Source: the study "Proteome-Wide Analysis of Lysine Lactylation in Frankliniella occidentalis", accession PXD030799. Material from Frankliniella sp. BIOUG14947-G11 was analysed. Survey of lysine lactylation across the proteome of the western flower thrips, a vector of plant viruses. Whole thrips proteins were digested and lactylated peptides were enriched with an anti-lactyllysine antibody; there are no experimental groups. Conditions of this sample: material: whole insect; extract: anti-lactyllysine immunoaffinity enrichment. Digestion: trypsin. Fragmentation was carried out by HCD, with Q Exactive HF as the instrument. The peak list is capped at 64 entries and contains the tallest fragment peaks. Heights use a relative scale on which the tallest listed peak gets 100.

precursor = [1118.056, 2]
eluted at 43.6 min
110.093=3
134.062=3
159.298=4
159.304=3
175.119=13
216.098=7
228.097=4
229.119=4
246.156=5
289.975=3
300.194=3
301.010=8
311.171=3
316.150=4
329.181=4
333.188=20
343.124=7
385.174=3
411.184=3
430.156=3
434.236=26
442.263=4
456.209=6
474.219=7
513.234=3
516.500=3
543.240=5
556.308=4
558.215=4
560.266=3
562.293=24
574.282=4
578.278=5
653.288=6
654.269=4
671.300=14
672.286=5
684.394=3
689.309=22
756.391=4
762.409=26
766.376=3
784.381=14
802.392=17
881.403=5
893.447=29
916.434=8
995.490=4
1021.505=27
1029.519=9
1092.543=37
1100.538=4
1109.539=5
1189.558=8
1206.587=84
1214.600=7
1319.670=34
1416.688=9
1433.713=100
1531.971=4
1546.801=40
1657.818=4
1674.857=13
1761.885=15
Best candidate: LDSSASQININAQMK(+72.02)QTSAR, 75%
Observed mass: 2234.097 Da
Fragment ions: 175.119 = y1, 216.098 = internal SQ, 229.119 = b2, 246.156 = y2, 316.150 = b3, 329.181 = internal K(+72.02)Q, 333.188 = y3, 385.174 = b4-H2O, 434.236 = y4, 456.209 = b5-H2O, 474.219 = b5, 543.240 = b6-H2O, 562.293 = y5, 671.300 = b7-H2O, 672.286 = b7-NH3, 689.309 = b7, 762.409 = y6, 784.381 = b8-H2O, 802.392 = b8, 893.447 = y7, 916.434 = b9, 1021.505 = y8, 1029.519 = b10, 1092.543 = y9, 1109.539 = parent-NH3++, 1189.558 = y10-NH3, 1206.587 = y10, 1214.600 = b12, 1319.670 = y11, 1416.688 = y12-NH3, 1433.713 = y12, 1546.801 = y13, 1657.818 = y14-NH3, 1674.857 = y14, 1761.885 = y15